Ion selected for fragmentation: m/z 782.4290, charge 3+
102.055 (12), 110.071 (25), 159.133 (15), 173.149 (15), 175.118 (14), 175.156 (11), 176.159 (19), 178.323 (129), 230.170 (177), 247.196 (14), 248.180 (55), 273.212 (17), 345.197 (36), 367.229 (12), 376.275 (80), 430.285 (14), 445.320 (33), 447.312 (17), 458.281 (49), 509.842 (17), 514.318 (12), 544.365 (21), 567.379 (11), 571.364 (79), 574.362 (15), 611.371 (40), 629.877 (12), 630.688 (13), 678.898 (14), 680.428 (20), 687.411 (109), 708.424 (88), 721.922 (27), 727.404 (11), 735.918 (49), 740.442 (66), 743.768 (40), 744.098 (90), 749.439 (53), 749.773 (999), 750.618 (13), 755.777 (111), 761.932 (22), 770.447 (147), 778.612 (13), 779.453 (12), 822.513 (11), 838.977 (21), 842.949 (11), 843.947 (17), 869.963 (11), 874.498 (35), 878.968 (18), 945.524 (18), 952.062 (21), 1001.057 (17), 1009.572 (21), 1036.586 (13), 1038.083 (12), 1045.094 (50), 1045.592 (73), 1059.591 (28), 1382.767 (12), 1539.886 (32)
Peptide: (tmt)-DLLHPS(ph)PEEEK(tmt)RK(tmt)
Certainty: 0.99
Other candidates: none
Bond coverage: 9 of 12 | Protein's organism: Mus musculus | Measured neutral mass: 2344.265 Da | Residues the ladder does not order: P5-S6, P7-E8, K11-R12
Fragment ions: 102.06 E immonium | 110.07 H immonium | 230.17 cleaved tag | 345.20 b1 | 376.28 y1 | 430.29 a2 | 445.32 y3++ | 458.28 b2 | 509.84 y4++ | 571.36 b3 | 574.36 y5++ | 629.88 y6-H2O++ | 678.90 y7-NH3++ | 680.43 a4 | 687.41 y7++ | 708.42 b4 | 721.92 y8-H3PO4++ | 749.77 parent-H3PO4+++ | 770.45 y9-H3PO4++ | 838.98 y10-H3PO4++ | 874.50 b6-H3PO4 | 878.97 y10-H2O++ | 952.06 y12-H3PO4++ | 1001.06 y12++ | 1539.89 y9-H3PO4

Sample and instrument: Source organism: Mus musculus. Sample details: strain: C57BL/6J; material: quadriceps muscle; extract: TiO2 phosphopeptide enrichment (acetyl-lysine flow-through); sex: female; mixed groups: young, aged, aged + Corylin, pooled reference. For digestion, trypsin was used. Measured on Orbitrap Fusion Lumos.